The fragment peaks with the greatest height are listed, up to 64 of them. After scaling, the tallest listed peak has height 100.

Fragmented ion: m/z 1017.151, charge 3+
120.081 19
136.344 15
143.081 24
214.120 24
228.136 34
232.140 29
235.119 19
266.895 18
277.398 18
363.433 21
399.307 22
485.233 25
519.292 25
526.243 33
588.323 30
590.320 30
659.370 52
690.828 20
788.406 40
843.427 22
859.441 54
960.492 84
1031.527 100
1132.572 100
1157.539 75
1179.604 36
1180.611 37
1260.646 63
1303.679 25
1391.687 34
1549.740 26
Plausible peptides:
- AAAAEAFPHYQPVM(ox)SAMQTATAEAGLWGR | strong, 95%
Modifications: oxidation on M14
Chemical formula: C134H201N37O41S2
Monoisotopic mass: 3048.4222 Da
Share of listed intensity explained: 72%
Cleavages seen: 15 of 28
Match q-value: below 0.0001
Source protein: Uncharacterized protein (TGME49_217680, S8EUV4)
Species: Toxoplasma gondii
Precursor neutral mass: 3048.431 Da
Order not shown by the fragments: A4-A6, F7-Q11, P12-M14, S15-A16, G25-W27, G28-R29
Identified fragments:
120.081: imm F
143.081: b2
214.120: b3
232.140: y2
235.119: internal PH
485.233: b6
526.243: internal PHYQ
588.323: y5
659.370: y6
788.406: y7
859.441: y8
960.492: y9
1031.527: y10
1132.572: y11
1157.539: b11
1260.646: y12
1391.687: y13
1549.740: y15

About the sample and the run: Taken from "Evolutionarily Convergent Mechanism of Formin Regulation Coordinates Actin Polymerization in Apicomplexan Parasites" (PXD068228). Sample organism: Toxoplasma gondii ME49. Protein digestion was performed with trypsin. Instrument for these spectra: Orbitrap Eclipse.